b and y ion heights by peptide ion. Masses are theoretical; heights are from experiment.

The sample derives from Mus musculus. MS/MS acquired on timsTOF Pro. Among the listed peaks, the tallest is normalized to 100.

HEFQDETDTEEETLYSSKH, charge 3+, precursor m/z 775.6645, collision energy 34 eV
414.177, int 89 <b3>
418.219, int 59 <y7++>
458.236, int 58 <y4>
482.740, int 86 <y8++>
542.236, int 63 <b4>
547.262, int 100 <y9++>
552.217, int 67 <b9++>
611.783, int 80 <y10++>
616.739, int 65 <b10++>
621.299, int 59 <y5>
657.263, int 44 <b5>
662.307, int 67 <y11++>
734.383, int 20 <y6>
745.781, int 72 <b12++>
770.344, int 55 <y13++>
786.305, int 20 <b6>
834.865, int 54 <y14++>
835.431, int 37 <y7>
887.353, int 37 <b7>
892.379, int 48 <y15++>
964.473, int 29 <y8>
977.895, int 77 <b16++>
1002.380, int 32 <b8>
1029.942, int 48 <y17++>
1085.458, int 41 <b18++>
1093.516, int 40 <y9>
1094.464, int 51 <y18++>

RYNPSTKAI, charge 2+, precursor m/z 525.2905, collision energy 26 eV
320.172, int 62 <b2>
331.234, int 47 <y3>
434.215, int 51 <b3>
531.267, int 42 <b4>
616.366, int 35 <y6>
618.299, int 60 <b5>
719.347, int 100 <b6>
847.442, int 81 <b7>

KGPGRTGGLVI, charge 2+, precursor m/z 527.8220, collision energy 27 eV
340.198, int 52 <b4>
496.299, int 39 <b5>
559.345, int 23 <y6>
597.347, int 57 <b6>
654.368, int 60 <b7>
824.474, int 47 <b9>
869.520, int 51 <y9>
923.542, int 39 <b10>
926.542, int 100 <y10>

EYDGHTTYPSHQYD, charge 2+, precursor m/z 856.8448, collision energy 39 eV
408.140, int 9 <b3>
425.167, int 23 <y3>
562.226, int 42 <y4>
602.221, int 45 <b5>
649.258, int 60 <y5>
703.268, int 100 <b6>
746.310, int 69 <y6>
804.316, int 39 <b7>
909.374, int 43 <y7>
967.379, int 54 <b8>
1010.421, int 64 <y8>
1064.432, int 32 <b9>

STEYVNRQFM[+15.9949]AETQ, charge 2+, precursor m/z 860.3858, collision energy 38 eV
318.130, int 90 <b3>
448.204, int 62 <y4>
481.193, int 72 <b4>
580.261, int 32 <b5>
595.239, int 52 <y5>
694.304, int 100 <b6>
742.308, int 66 <y6>
850.405, int 41 <b7>
870.366, int 83 <y7>
978.464, int 78 <b8>

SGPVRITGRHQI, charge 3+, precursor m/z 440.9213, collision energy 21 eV
490.791, int 17 <y8++>
497.283, int 53 <b5>
531.302, int 100 <b10++>
588.852, int 85 <y10++>
595.331, int 42 <b11++>
610.342, int 40 <y5>
610.367, int 54 <b6>
617.362, int 51 <y11++>
711.390, int 84 <y6>
824.474, int 24 <y7>
1079.643, int 33 <y9>

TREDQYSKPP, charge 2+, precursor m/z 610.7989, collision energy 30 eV
341.218, int 40 <y3>
502.226, int 29 <b4>
630.284, int 61 <b5>
719.372, int 90 <y6>
793.348, int 61 <b6>
834.399, int 100 <y7>
880.380, int 58 <b7>
963.442, int 66 <y8>
1008.474, int 98 <b8>

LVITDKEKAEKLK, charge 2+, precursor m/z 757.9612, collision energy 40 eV
326.244, int 100 <b3>
427.292, int 22 <b4>
588.372, int 45 <y5>
716.466, int 49 <y6>
799.456, int 40 <b7>
845.509, int 33 <y7>
927.551, int 8 <b8>
973.604, int 27 <y8>

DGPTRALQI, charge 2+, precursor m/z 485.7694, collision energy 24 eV
371.156, int 23 <b4>
373.245, int 34 <y3>
527.257, int 47 <b5>
598.294, int 72 <b6>
600.383, int 13 <y5>
701.430, int 41 <y6>
711.378, int 81 <b7>
798.483, int 22 <y7>
839.437, int 100 <b8>
855.505, int 5 <y8>

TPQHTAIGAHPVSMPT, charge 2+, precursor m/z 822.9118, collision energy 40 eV
348.159, int 81 <y3>
464.225, int 76 <b4>
565.273, int 83 <b5>
631.312, int 97 <y6>
636.310, int 56 <b6>
749.394, int 81 <b7>
768.371, int 41 <y7>
806.416, int 41 <b8>
839.408, int 15 <y8>
877.453, int 100 <b9>
896.429, int 95 <y9>
1009.514, int 68 <y10>
1014.512, int 39 <b10>
1080.551, int 90 <y11>